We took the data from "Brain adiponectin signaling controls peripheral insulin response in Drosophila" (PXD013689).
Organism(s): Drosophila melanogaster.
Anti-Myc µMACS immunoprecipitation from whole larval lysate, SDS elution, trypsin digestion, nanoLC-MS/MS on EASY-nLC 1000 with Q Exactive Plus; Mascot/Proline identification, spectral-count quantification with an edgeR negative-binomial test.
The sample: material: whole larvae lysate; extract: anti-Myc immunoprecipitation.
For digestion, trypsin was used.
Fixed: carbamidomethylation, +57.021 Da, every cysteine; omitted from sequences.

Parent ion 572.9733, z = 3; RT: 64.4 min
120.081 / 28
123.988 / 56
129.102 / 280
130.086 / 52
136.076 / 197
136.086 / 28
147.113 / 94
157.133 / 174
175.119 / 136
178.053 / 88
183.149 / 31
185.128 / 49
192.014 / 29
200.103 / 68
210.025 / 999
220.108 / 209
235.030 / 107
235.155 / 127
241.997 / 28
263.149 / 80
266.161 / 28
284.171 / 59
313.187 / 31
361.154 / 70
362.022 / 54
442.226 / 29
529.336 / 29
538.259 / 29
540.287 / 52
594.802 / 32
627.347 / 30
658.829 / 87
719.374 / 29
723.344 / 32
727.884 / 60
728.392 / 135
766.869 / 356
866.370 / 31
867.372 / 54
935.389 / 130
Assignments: 147.113 y1 | 284.171 y2 | 627.347 y5 | 728.392 y6 | 727.884 y12²⁺ | 263.149 b2 | 129.102 y1-H2O | 130.086 y1-NH3 | 266.161 y2-H2O | 719.374 y12-NH3²⁺ | 235.155 a2
Call: (+26)-VHLDKNQQTTIEHK
ID confidence: 40%
Competing matches: none
Precursor neutral mass: 1715.898 Da